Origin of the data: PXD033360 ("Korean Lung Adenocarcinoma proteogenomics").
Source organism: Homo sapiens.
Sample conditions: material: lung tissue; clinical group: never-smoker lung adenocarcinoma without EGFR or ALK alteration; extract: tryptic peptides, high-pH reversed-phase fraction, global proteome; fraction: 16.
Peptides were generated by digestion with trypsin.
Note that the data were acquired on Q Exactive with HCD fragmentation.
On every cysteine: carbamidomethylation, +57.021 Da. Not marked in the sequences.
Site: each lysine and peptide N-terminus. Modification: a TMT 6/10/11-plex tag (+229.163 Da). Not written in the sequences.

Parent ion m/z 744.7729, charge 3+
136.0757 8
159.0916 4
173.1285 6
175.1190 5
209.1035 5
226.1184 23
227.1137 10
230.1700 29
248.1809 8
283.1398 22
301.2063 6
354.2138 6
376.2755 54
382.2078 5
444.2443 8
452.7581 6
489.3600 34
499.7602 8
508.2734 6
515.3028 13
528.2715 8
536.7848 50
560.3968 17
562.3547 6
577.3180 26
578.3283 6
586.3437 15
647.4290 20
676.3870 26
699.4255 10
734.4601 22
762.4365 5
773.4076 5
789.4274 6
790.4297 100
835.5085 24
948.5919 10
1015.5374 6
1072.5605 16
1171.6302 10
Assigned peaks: 376.2755 y1 +K, 489.3600 y2 +I, 560.3968 y3 +A, 647.4290 y4 +S, 734.4601 y5 +S, 835.5085 y6 +T, 948.5919 y7 +L, 301.2063 b1 +A, 577.3180 b3 +FE, 676.3870 b4 +V, 790.4297 b5 +N, 1015.5374 b7 +PQ, 1072.5605 b8 +G, 1171.6302 b9 +V, 773.4076 b5-NH3, 762.4365 a5, 226.1184 internal PQ, 283.1398 internal PQG, 382.2078 internal PQGV, 230.1700 cleaved tag
Assignment: AFEVNPQGVLLTSSAIK
How sure: confident, 99%
Mods: only the fixed ones | Calculated monoisotopic mass: 2231.2931 Da | Precursor error: +1.7 ppm | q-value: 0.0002 | Species: Homo sapiens | Observed mass: 2231.297 Da | Order not shown by the fragments: F2-E3, P6-Q7